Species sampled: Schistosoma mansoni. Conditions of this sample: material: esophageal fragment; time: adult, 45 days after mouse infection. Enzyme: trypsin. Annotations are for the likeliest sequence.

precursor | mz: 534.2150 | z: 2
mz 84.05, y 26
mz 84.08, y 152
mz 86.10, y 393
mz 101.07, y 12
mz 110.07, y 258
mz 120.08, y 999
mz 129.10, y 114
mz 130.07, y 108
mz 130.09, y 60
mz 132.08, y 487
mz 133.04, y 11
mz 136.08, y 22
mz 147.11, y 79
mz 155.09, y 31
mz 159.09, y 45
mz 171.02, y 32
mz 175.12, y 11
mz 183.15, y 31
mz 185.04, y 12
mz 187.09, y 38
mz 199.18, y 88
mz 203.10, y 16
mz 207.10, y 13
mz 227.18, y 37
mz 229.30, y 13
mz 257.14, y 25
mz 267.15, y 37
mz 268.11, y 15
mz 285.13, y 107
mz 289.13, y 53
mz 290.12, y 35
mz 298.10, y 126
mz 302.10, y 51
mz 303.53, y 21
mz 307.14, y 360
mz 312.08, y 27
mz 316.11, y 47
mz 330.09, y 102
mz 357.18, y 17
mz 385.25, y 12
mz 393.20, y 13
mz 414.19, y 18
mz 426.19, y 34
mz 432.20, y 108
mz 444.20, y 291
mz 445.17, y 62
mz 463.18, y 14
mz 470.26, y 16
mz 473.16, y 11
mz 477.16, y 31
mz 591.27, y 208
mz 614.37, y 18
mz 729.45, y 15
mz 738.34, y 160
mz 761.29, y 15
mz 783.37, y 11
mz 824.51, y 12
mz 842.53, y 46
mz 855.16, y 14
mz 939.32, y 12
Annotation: 84.08 -> imm K-NH3, 110.07 -> imm H, 120.08 -> imm F, 129.10 -> y1-H2O, 130.09 -> y1-NH3, 133.04 -> imm C(cam), 147.11 -> y1, 159.09 -> imm W, 257.14 -> int. FH-CO, 285.13 -> int. FH, 289.13 -> y2-H2O, 290.12 -> y2-NH3, 298.10 -> int. HC[Carbamidomethyl], 302.10 -> a2, 307.14 -> y2, 312.08 -> b2-H2O, 330.09 -> b2, 426.19 -> y3-H2O, 432.20 -> int. FFH, 444.20 -> y3, 445.17 -> int. FHC[Carbamidomethyl], 477.16 -> b3, 591.27 -> y4, 738.34 -> y5, 761.29 -> b5
Sequence: C[Pyro-carbamidomethyl]WFFHC[Carbamidomethyl]K
Match probability: 75%
Other candidates: something unlisted - 25%